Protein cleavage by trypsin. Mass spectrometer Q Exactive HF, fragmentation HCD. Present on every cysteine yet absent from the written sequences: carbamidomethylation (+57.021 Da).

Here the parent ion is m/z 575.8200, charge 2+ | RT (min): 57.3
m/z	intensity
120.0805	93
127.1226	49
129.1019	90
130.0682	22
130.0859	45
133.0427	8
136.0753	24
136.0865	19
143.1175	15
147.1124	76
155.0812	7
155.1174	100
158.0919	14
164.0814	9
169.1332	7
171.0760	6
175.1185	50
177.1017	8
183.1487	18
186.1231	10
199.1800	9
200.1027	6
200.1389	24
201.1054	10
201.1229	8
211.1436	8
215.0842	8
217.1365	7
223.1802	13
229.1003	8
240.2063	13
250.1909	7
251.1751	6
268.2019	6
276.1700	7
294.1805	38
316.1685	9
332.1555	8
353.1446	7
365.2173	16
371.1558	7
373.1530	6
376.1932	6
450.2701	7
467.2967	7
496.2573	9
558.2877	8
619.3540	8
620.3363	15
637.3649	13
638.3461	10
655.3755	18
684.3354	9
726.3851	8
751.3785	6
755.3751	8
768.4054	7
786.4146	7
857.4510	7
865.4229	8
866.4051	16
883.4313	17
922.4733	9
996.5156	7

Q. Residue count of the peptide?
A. Its length is 10 residues.

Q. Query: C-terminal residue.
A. Lysine, written K.

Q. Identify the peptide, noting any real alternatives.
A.
1. (+26)-KIQASTMAFK 0.90

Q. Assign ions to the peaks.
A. 155.12 b1, 120.08 imm. F, 129.10 y1-H2O, 147.11 y1, 127.12 a1, 130.09 y1-NH3, 294.18 y2, 655.38 b6, 883.43 y8, 365.22 y3, 866.41 y8-NH3, 240.21 a2, 637.36 b6-H2O, 638.35 b6-NH3, 496.26 y4, 684.34 y6, 755.38 y7, 865.42 y8-H2O, 996.52 y9, 450.27 b4-NH3, 250.19 b2-H2O, 857.45 b8, 467.30 b4, 768.41 b7-H2O, 786.41 b7, 276.17 y2-H2O, 268.20 b2, 200.10 int(QA), 251.18 b2-NH3

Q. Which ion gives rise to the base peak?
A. That peak, m/z 155.1174, is b1: the first residue (K), charge 1+.

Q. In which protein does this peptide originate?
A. Transgelin-2 (TAGLN2, P37802), residues 79 to 88.

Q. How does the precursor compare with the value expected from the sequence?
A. theoretical_mz=575.8181; error=+3.3 ppm.

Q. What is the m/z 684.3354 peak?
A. What appears at m/z 684.3354 is y6, namely the last 6 residues (STMAFK), charge 1+.